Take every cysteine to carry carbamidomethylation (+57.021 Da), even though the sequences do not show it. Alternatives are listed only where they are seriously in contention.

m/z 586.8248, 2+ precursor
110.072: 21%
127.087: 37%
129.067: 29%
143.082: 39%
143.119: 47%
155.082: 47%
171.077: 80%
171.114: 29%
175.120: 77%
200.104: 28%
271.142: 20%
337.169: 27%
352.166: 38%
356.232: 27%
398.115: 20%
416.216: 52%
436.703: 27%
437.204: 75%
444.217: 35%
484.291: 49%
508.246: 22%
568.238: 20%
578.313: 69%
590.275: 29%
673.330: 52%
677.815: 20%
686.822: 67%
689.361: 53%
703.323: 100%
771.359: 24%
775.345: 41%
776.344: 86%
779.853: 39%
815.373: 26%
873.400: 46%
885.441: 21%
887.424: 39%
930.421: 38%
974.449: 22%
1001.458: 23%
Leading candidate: RVLDSEGQLR
Est. probability: 0.90
Lower-ranked matches: none found
PTMs: none
Chemical formula: C48H85N17O17
Monoisotopic mass: 1171.6309 Da
Intensity explained: 16%
Bond coverage: 3 of 9
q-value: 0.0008
Source protein: EMILIN-1 (EMILIN1, Q9Y6C2)
Residues the ladder does not order: R1-D4, S5-Q8
Annotation:
175.120,y1+
484.291,b4+
578.313,precursor-NH3++
689.361,y6+
885.441,b8+

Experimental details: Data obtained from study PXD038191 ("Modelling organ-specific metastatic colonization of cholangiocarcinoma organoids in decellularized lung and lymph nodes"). Origin (species): Homo sapiens. Enzyme: trypsin. Fragment spectra were generated by HCD and measured on Orbitrap Fusion Lumos.